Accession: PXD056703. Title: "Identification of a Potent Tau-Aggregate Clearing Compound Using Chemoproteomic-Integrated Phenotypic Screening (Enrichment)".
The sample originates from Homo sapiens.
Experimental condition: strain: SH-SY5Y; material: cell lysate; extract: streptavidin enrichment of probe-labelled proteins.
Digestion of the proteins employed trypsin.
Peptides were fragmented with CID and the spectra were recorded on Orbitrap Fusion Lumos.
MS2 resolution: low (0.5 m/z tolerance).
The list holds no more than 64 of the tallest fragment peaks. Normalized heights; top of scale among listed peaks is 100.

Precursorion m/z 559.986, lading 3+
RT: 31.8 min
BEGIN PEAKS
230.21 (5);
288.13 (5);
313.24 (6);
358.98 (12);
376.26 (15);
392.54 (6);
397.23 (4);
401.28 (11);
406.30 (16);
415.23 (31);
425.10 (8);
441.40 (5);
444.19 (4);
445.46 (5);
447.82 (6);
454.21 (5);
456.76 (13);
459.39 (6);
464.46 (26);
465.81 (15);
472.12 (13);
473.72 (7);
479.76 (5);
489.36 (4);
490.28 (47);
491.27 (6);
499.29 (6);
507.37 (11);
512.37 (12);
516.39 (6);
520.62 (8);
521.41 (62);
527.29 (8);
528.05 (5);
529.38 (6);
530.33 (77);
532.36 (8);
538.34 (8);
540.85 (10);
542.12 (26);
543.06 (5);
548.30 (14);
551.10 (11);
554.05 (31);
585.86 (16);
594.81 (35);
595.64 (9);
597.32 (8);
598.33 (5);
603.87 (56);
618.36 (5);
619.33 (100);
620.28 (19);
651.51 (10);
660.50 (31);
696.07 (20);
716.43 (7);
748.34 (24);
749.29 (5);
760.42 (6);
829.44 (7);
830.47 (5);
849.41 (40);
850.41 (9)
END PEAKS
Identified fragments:
| m/z | ion |
|---|---|
| 376.26 | y1+ +K[TMT6plex] |
| 490.28 | y2+ +N |
| 619.33 | y3+ +E |
| 748.34 | y4+ +E |
| 849.41 | y5+ +T |
| 425.10 | y5++ |
| 603.87 | y6++ +K[TMT6plex] |
| 660.50 | y7++ +L |
| 696.07 | y8++ +A |
| 464.46 | y8+++ |
| 760.42 | y9++ +E |
| 507.37 | y9+++ |
| 288.13 | b3+ +TGE |
| 358.98 | b4+ +A |
| 472.12 | b5+ +L |
| 829.44 | b6+ +K[TMT6plex] |
| 415.23 | b6++ |
| 465.81 | b7++ +T |
| 530.33 | b8++ +E |
| 594.81 | b9++ +E |
| 454.21 | b5-H2O+ |
| 406.30 | b6-H2O++ |
| 456.76 | b7-H2O++ |
| 521.41 | b8-H2O++ |
| 585.86 | b9-H2O++ |
| 651.51 | y7-H2O++ or b10++ |
| 554.05 | precursor-H2O+++ |
| 491.27 | y2+ iso1 |
| 620.28 | y3+ iso1 |
| 749.29 | y4+ iso1 |
| 830.47 | b6+ iso1 |
| 850.41 | y5+ iso1 |
Suggested sequence: TGEALK[TMT6plex]TEENK[TMT6plex]
Probability correct: 0.99
Mods: a TMT 6/10/11-plex tag on K6 and a TMT 6/10/11-plex tag on K11
Monoisotopic mass: 1676.9351 Da
Bond coverage: 9 of 10
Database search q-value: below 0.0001
Organism: Homo sapiens
Stretches of unproven order: T1-G2